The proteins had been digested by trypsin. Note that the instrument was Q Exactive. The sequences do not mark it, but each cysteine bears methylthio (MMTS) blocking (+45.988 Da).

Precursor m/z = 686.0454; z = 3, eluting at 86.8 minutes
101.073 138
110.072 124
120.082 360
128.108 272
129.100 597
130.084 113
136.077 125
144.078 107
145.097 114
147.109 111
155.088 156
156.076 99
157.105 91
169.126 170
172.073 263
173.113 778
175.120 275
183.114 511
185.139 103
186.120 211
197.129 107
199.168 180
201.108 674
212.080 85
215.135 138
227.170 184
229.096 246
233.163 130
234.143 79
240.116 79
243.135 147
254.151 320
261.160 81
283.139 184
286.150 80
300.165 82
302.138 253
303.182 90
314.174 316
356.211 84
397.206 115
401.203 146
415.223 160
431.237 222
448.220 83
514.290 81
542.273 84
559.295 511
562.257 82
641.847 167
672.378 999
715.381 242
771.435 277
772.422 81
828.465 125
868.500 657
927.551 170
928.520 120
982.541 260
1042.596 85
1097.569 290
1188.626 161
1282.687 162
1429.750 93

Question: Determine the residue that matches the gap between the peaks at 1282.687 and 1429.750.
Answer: Peak-to-peak difference 147.063; matches phenylalanine (F), residue mass 147.068.

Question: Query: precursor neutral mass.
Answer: 2055.114 Da, obtained as 3 × (m/z − 1.00728).

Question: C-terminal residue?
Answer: Residue: arginine (R).

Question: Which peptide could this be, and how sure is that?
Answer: VTAELLFGKDNPVLQQQR
Reliability: near certain

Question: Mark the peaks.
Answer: y1 at 175.120 | y3 at 431.237 | y4 at 559.295 | y5 at 672.378 | y7 at 868.500 | y8 at 982.541 | y9 at 1097.569 | y11 at 1282.687 | y11^2 at 641.847 | y12 at 1429.750 | y12^2 at 715.381 | y14^2 at 828.465 | b4 at 401.203 | b5 at 514.290 | b11 at 1188.626 | y2-NH3 at 286.150 | y4-NH3 at 542.273 | b2-H2O at 183.114 | b3-H2O at 254.151 | PV internal at 197.129 | LF-CO internal at 233.163 | EL internal at 243.135 | LF internal at 261.160 | AEL internal at 314.174 | FGKD internal at 448.220 | Imm-F at 120.082